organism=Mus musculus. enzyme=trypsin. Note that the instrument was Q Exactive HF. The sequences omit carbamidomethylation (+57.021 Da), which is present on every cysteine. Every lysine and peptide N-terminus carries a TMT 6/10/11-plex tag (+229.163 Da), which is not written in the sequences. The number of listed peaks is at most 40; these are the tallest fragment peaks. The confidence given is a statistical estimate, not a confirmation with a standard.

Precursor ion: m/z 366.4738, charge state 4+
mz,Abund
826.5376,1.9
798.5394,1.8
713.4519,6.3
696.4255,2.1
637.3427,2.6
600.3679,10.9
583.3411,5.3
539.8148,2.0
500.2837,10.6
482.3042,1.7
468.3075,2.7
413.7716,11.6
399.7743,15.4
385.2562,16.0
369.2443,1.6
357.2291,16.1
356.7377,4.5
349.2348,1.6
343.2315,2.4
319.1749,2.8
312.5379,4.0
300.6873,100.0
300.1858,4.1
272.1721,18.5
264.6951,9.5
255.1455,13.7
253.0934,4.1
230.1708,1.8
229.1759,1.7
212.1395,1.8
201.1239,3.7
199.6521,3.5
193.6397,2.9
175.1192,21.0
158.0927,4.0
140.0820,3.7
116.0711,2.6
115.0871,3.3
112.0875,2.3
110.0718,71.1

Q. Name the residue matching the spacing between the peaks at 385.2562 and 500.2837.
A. Spacing 115.0275 -> aspartate (D), residue mass 115.0269.

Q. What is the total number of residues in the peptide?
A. Number of residues: 10.

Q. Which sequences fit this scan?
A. RVDLIHDLPR
How sure: 0.99

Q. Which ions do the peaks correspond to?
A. Imm-H at 110.0718; Imm-R-NH3 at 112.0875; y1-NH3 at 158.0927; y1 at 175.1192; b1 2+ at 193.6397; intact tag at 230.1708; internal HD at 253.0934; y2-NH3 at 255.1455; y2 at 272.1721; b3 2+ at 300.6873; y5 2+ at 319.1749; b4 2+ at 357.2291; y3 at 385.2562; b5 2+ at 413.7716; b6 2+ at 482.3042; y4 at 500.2837; b7 2+ at 539.8148; b3-NH3 at 583.3411; b3 at 600.3679; y5 at 637.3427; b4-NH3 at 696.4255; b4 at 713.4519; a5 at 798.5394; b5 at 826.5376

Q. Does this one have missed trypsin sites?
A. 1: after R1.